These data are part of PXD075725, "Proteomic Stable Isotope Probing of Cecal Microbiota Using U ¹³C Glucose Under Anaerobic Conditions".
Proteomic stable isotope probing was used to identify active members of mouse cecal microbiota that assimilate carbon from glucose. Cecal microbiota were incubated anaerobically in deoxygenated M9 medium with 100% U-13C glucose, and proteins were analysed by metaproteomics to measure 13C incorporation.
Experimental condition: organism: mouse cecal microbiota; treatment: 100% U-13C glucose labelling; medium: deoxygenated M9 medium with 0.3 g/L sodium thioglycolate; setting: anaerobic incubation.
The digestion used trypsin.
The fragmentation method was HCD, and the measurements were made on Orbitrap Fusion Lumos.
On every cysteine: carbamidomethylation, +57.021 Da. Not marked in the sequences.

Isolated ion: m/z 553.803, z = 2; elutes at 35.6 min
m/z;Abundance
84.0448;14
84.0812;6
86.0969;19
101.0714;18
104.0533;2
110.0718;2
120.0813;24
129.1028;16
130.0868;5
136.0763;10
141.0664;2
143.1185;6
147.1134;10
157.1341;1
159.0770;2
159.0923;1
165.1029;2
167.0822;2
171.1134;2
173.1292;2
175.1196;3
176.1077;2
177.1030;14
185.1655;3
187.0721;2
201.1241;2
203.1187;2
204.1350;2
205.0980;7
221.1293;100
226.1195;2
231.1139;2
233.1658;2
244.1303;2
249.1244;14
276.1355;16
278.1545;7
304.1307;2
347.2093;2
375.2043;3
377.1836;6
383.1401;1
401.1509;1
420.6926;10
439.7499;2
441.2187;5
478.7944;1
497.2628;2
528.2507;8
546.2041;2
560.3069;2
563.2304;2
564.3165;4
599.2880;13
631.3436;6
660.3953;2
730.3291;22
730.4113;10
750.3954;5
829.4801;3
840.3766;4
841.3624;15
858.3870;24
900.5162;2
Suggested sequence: IDKWFLER
P(correct): 45%
Could also be: IDKWFIER, 45%
Observed mass: 1105.591 Da
Peak assignments for the leading candidate: 120.08 [imm(F)], 86.10 [imm(L/I)], 84.04 [imm(E-H2O)], 84.08 [imm(K-NH3)], 750.40 [y5], 564.32 [y4], 175.12 [y1], 439.75 [y6(2+)], 201.12 [a2], 497.26 [y7(2+)], 159.09 [imm(W)]
Probably mixed in: GFAVVADQIGK, 2+, precursor 552.81. Ions: 147.11 [y1], 204.14 [y2], 205.10 [b2], 276.14 [b3], 375.20 [b4], 560.31 [y5], 631.34 [y6], 730.41 [y7], 829.48 [y8], 900.52 [y9]